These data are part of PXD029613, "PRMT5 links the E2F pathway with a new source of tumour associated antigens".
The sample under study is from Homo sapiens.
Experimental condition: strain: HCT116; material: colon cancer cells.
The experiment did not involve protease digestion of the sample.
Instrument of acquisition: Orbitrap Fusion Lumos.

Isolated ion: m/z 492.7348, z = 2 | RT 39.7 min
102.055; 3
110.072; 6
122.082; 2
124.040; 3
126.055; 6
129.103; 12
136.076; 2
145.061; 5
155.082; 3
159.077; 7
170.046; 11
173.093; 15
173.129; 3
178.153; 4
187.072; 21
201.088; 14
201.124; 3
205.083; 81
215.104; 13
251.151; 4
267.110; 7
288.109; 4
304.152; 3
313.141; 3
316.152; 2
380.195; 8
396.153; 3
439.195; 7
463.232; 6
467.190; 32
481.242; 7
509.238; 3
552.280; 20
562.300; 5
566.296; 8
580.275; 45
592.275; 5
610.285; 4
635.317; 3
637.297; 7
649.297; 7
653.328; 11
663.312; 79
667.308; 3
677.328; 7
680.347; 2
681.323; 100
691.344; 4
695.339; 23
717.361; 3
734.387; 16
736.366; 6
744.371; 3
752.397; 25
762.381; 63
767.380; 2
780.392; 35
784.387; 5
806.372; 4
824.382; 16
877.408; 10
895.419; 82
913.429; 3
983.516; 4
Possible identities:
* AEEHLTVDA (confidence 0.99)
Modified residues: none
Formula: C41H65N11O17
Backbone bonds with an ion: 7 of 8
Species: Homo sapiens
Precursor neutral mass: 983.455 Da
Fragment ions:
102.055; 3 immonium E
110.072; 6 immonium H
122.082; 2 none
124.040; 3 none
126.055; 6 none
129.103; 12 none
136.076; 2 none
145.061; 5 none
155.082; 3 none
159.077; 7 none
170.046; 11 none
173.093; 15 a2
173.129; 3 internal TV-CO
178.153; 4 none
187.072; 21 y2-H2O
201.088; 14 b2
201.124; 3 internal TV
205.083; 81 y2
215.104; 13 internal VD
251.151; 4 internal HL
267.110; 7 internal EH
288.109; 4 none
304.152; 3 y3
313.141; 3 none
316.152; 2 internal TVD
380.195; 8 internal EHL
396.153; 3 internal EEH
439.195; 7 a4
463.232; 6 none
467.190; 32 b4
481.242; 7 internal EHLT
509.238; 3 internal EEHL
552.280; 20 a5
562.300; 5 none
566.296; 8 none
580.275; 45 b5
592.275; 5 none
610.285; 4 none
635.317; 3 none
637.297; 7 none
649.297; 7 none
653.328; 11 a6
663.312; 79 b6-H2O
667.308; 3 none
677.328; 7 none
680.347; 2 none
681.323; 100 b6
691.344; 4 none
695.339; 23 none
717.361; 3 none
734.387; 16 none
736.366; 6 none
744.371; 3 none
752.397; 25 a7
762.381; 63 b7-H2O
767.380; 2 none
780.392; 35 b7
784.387; 5 y7
806.372; 4 none
824.382; 16 none
877.408; 10 b8-H2O
895.419; 82 b8
913.429; 3 y8
983.516; 4 none